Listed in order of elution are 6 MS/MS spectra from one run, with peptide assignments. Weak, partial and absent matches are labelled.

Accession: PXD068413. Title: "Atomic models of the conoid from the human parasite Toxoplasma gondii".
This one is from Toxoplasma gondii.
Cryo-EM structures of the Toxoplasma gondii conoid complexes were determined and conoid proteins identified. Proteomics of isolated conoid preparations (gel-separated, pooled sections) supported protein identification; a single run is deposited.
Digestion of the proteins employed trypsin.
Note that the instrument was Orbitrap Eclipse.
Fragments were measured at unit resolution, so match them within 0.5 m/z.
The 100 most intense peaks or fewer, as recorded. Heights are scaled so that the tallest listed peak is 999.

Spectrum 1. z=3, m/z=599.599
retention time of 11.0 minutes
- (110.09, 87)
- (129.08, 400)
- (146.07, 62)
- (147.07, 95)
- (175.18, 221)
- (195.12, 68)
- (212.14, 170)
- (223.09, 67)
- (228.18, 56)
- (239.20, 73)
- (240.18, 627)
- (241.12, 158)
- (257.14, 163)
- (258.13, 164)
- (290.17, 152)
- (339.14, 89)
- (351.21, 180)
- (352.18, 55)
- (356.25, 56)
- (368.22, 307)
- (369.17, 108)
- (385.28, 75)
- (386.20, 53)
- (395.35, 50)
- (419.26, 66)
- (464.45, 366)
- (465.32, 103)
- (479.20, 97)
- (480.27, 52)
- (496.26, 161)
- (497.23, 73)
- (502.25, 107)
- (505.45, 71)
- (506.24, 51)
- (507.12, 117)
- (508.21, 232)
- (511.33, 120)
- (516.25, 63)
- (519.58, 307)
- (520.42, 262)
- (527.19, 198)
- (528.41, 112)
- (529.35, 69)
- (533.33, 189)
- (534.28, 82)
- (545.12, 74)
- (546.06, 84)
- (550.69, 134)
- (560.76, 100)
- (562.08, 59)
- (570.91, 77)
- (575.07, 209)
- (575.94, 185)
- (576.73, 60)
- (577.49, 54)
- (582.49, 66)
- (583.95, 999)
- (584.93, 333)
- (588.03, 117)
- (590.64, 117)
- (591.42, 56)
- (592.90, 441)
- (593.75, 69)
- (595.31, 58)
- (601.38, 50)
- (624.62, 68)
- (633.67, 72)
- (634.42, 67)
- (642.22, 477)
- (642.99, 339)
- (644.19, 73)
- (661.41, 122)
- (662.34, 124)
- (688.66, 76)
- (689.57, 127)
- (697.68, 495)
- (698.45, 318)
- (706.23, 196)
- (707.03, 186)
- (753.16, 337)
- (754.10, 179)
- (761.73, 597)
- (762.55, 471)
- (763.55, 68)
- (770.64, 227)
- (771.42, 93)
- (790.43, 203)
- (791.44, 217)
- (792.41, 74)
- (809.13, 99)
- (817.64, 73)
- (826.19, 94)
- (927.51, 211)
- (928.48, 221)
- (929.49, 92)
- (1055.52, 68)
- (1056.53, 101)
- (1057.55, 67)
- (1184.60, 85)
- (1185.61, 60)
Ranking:
1. EQQQVQ[Deamidated]QHEQNEDR (45%)
2. EQQQVQQ[Deamidated]HEQNEDR (25%)
3. EQQQVQQHEQ[Deamidated]NEDR (15%)
4. EQQQVQQHEQN[Deamidated]EDR (10%)
Localization is not certain.
Peak annotations, taking the likeliest candidate:
110.09 → immonium H
175.18 → y1
240.18 → b2-H2O
258.13 → b2
290.17 → y2
368.22 → b3-H2O
369.17 → b3-H2O 13C
419.26 → y3
464.45 → y7²⁺
496.26 → b4-H2O
516.25 → y4-NH3
533.33 → y4
534.28 → y4 13C
592.90 → y9²⁺
595.31 → b5-H2O
642.22 → y10²⁺
661.41 → y5
770.64 → y12²⁺
790.43 → y6
927.51 → y7
1055.52 → y8
1184.60 → y9
1185.61 → y9 13C

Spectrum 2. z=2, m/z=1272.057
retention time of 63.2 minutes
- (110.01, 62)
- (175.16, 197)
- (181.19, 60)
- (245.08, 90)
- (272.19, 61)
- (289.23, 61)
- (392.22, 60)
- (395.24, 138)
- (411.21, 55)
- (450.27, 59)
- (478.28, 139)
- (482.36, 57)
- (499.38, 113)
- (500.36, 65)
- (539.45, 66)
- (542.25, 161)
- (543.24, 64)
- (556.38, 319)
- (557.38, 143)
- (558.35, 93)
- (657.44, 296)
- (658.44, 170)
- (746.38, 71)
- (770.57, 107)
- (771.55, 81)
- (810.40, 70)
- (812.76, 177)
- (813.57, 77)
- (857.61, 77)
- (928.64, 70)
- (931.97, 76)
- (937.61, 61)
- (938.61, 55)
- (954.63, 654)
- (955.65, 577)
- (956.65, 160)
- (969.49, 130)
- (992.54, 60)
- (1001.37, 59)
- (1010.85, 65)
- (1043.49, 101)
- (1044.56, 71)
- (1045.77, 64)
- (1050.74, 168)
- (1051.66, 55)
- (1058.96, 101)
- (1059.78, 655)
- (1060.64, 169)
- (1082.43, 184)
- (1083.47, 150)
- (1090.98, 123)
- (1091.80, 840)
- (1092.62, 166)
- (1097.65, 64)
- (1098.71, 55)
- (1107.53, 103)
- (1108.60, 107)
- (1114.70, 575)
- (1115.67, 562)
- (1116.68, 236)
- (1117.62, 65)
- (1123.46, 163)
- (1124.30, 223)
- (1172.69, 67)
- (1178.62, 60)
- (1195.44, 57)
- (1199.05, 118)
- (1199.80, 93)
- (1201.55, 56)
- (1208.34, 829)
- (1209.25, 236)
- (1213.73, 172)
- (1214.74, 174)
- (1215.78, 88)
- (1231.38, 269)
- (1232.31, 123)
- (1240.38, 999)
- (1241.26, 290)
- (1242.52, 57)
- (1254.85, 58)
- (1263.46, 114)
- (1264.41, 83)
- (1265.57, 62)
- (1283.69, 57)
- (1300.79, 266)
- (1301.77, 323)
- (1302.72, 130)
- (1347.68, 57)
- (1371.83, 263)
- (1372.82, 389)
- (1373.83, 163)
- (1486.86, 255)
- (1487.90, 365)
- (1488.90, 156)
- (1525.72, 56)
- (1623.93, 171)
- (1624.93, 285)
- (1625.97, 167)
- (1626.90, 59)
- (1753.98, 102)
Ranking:
1. QADPM[Oxidation]MTEHDASVC[Carbamidomethyl]PSLTGPLNR (65%)
2. QADPMM[Oxidation]TEHDASVC[Carbamidomethyl]PSLTGPLNR (25%)
Localization is not certain.
Peak annotations, taking the likeliest candidate:
175.16 → y1
272.19 → y2-NH3
289.23 → y2
395.24 → b4-NH3
482.36 → y4-NH3
499.38 → y4
539.45 → y5-NH3
542.25 → b5-NH3
543.24 → b5-NH3 13C
556.38 → y5
557.38 → y5 13C
657.44 → y6
770.57 → y7
812.76 → y15²⁺
857.61 → y8
937.61 → y9-NH3
954.63 → y9
1097.65 → y10-NH3
1098.71 → y10-NH3 13C
1114.70 → y10
1208.34 → y22²⁺
1213.73 → y11
1263.46 → precursor-H2O²⁺
1283.69 → y12-NH3
1300.79 → y12
1371.83 → y13
1486.86 → y14
1623.93 → y15

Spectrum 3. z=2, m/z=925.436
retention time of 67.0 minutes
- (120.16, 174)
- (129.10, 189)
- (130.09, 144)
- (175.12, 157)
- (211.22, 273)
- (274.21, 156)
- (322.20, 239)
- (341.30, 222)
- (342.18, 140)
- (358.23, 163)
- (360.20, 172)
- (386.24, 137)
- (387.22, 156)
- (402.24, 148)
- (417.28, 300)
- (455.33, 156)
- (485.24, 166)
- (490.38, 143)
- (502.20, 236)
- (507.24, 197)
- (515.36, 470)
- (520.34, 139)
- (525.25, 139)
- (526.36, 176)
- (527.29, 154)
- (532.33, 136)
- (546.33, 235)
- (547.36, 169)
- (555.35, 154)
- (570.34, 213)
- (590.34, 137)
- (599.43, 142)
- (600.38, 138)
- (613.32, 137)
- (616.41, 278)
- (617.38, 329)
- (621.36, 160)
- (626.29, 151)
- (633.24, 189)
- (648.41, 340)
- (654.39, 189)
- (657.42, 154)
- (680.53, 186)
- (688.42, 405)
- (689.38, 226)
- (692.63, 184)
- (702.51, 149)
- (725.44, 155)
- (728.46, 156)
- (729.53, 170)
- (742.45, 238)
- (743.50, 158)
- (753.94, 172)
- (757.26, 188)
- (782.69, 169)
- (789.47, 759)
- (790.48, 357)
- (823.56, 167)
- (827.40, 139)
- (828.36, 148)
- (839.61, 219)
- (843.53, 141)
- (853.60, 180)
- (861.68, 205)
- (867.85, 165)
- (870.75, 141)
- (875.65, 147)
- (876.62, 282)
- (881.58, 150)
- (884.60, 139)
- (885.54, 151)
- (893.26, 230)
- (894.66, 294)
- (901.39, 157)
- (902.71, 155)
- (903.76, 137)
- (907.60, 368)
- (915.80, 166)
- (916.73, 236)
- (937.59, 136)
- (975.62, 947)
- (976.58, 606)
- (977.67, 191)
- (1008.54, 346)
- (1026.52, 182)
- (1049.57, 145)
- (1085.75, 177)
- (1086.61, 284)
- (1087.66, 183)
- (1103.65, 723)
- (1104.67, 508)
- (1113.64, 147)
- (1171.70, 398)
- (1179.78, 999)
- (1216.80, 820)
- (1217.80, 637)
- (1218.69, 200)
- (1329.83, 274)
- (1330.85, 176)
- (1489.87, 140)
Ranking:
1. SNGTC[Carbamidomethyl]ILQWTAAEGGAGR via the M+1 peak (99%)
Mods: carbamidomethylation on C5
Theoretical neutral mass: 1847.8584 Da
Peak annotations:
175.12 → y1
360.20 → b4 or y4
417.28 → y5
502.20 → b5-H2O
520.34 → b5
546.33 → y6
599.43 → y7-H2O
616.41 → b6-NH3
617.38 → y7
633.24 → b6
688.42 → y8
689.38 → y8 13C
728.46 → b7-H2O
789.47 → y9
790.48 → y9 13C
881.58 → y17²⁺
975.62 → y10
976.58 → y10 13C
1086.61 → y11-NH3
1087.66 → y11-NH3 13C
1103.65 → y11
1104.67 → y11 13C
1216.80 → y12
1217.80 → y12 13C
1329.83 → y13
1330.85 → y13 13C
1489.87 → y14

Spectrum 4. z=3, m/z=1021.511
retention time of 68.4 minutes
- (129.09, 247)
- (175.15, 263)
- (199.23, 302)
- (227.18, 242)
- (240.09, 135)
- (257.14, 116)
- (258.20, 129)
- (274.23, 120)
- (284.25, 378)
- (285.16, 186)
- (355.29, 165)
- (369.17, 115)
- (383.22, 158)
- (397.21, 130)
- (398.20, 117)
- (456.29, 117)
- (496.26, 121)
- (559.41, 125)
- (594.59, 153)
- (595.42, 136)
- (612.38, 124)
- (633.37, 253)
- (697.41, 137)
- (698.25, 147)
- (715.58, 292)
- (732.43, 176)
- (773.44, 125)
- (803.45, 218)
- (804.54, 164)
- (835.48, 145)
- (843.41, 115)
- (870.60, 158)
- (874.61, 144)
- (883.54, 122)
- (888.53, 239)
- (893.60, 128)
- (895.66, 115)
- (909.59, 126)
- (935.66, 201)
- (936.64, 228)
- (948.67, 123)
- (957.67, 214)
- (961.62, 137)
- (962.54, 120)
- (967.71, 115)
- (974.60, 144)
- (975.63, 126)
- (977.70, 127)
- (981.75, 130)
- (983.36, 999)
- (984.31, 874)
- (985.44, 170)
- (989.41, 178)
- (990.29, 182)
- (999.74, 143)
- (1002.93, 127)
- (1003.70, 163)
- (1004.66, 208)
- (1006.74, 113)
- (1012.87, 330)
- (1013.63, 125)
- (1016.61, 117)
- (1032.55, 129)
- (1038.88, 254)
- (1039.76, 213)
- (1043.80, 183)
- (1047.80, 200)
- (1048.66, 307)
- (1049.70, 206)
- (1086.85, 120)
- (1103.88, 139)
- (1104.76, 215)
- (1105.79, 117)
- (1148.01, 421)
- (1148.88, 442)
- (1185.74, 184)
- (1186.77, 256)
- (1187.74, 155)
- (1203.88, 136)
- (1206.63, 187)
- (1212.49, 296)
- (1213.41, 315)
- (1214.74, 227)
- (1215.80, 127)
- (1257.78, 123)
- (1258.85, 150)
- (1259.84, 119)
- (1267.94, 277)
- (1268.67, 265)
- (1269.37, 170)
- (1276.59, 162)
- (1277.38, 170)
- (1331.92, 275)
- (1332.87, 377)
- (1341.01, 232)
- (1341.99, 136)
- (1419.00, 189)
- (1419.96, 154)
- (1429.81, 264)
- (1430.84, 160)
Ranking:
1. LIGVQQESLEPESEEHAHLYQLQ[Deamidated]EVR (55%)
2. LIGVQQESLEPESEEHAHLYQ[Deamidated]LQEVR (40%)
Localization is not certain.
Peak annotations, taking the likeliest candidate:
175.15 → y1
199.23 → a2
227.18 → b2
274.23 → y2
284.25 → b3
355.29 → a4
383.22 → b4
773.44 → y6
870.60 → y14²⁺
936.64 → y7
983.36 → y16²⁺
1032.55 → y8-NH3
1104.76 → y18²⁺
1148.01 → y19²⁺
1186.77 → y9
1187.74 → y9 13C
1257.78 → y10
1276.59 → y21²⁺
1419.00 → y24²⁺

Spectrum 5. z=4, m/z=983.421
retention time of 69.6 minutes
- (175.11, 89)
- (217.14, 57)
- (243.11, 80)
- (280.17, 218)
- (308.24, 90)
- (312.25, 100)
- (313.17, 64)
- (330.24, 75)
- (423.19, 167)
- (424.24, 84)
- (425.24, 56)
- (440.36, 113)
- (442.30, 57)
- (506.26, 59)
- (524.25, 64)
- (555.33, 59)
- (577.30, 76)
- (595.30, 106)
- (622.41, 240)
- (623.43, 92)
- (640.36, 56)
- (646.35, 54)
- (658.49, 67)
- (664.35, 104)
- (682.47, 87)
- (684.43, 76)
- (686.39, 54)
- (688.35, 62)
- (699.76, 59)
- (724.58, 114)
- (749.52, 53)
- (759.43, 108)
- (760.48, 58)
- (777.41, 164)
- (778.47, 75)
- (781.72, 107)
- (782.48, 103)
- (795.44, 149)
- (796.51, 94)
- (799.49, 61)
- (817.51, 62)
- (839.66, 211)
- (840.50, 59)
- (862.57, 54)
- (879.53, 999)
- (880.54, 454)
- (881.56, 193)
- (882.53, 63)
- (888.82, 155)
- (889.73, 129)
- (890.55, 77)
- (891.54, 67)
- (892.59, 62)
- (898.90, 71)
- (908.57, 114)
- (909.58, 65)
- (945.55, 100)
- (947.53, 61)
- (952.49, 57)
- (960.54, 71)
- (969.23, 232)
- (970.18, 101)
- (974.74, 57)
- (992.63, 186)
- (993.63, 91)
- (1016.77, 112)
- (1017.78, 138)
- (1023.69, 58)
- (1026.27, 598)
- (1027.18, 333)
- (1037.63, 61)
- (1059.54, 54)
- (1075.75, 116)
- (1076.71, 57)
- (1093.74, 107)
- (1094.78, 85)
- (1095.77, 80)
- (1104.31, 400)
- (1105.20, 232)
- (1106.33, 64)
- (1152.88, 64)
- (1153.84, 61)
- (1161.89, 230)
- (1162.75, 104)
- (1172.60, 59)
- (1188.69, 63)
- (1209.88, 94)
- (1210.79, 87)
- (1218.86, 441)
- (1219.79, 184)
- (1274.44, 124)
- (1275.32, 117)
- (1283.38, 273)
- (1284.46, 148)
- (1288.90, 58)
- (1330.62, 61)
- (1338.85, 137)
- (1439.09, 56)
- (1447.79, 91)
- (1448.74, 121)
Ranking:
1. C[Carbamidomethyl]FDTASLLESNQENN[Deamidated]GVNC[Carbamidomethyl]VDDC[Carbamidomethyl]GHTIPC[Carbamidomethyl]PGGVHR (60%)
2. C[Carbamidomethyl]FDTASLLESNQENNGVN[Deamidated]C[Carbamidomethyl]VDDC[Carbamidomethyl]GHTIPC[Carbamidomethyl]PGGVHR (30%)
Localization is not certain.
Peak annotations, taking the likeliest candidate:
175.11 → y1
280.17 → a2
308.24 → b2
312.25 → y2
423.19 → b3
440.36 → y8²⁺
506.26 → b4-H2O
524.25 → b4
577.30 → b5-H2O
595.30 → b5
622.41 → y6
623.43 → y6 13C
664.35 → b6-H2O
682.47 → b6
724.58 → y13²⁺
777.41 → b7-H2O
778.47 → b7-H2O 13C
782.48 → y7
795.44 → b7
796.51 → b7 13C
839.66 → y15²⁺
862.57 → y8-NH3
879.53 → y8
880.54 → y8 13C
908.57 → b8
909.58 → b8 13C
969.23 → y17²⁺
992.63 → y9
993.63 → y9 13C
1026.27 → y18²⁺
1037.63 → b9
1075.75 → y19²⁺
1093.74 → y10
1094.78 → y10 13C
1104.31 → y20²⁺
1161.89 → y21²⁺
1218.86 → y22²⁺
1283.38 → y23²⁺
1447.79 → y13

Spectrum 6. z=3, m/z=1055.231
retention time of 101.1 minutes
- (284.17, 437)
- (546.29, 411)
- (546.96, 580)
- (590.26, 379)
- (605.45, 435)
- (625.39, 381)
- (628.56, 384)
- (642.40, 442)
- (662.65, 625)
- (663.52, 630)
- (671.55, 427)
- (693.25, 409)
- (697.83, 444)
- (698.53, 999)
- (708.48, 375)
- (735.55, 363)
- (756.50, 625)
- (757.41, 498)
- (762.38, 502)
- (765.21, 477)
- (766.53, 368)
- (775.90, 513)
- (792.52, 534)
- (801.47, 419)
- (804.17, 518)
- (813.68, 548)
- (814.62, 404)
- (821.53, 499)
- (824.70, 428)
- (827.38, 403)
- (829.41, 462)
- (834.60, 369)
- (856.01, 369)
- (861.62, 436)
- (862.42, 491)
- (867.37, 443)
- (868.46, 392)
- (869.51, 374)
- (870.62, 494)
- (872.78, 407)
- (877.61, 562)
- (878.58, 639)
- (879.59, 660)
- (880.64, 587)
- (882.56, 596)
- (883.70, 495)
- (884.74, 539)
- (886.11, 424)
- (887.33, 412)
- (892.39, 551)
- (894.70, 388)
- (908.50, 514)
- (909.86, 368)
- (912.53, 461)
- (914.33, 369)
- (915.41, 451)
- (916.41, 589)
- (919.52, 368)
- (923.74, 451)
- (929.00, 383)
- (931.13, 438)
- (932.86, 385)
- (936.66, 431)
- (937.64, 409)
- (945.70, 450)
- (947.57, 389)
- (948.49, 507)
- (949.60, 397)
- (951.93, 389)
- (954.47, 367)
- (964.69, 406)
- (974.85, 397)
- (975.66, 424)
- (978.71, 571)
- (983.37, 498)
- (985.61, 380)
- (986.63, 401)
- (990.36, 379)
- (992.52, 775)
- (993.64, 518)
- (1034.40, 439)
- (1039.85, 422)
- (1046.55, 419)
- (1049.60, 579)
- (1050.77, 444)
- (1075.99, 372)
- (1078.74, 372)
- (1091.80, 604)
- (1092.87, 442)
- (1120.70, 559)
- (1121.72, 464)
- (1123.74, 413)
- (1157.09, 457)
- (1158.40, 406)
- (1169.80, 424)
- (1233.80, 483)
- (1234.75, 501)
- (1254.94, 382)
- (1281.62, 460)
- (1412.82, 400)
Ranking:
1. LIQRPGDVIVYSAVASC[Carbamidomethyl]VIATADVGM[Oxidation]QALK via the M+2 peak (99%)
Mods: carbamidomethylation on C17 and oxidation on M26
Theoretical neutral mass: 3160.6624 Da
Peak annotations:
663.52 → y6
762.38 → y7
877.61 → y8
879.59 → b8
948.49 → y9
1049.60 → y10
1050.77 → y10 13C
1091.80 → b10
1092.87 → b10 13C
1120.70 → y11
1121.72 → y11 13C
1233.80 → y12
1254.94 → b11
1412.82 → b13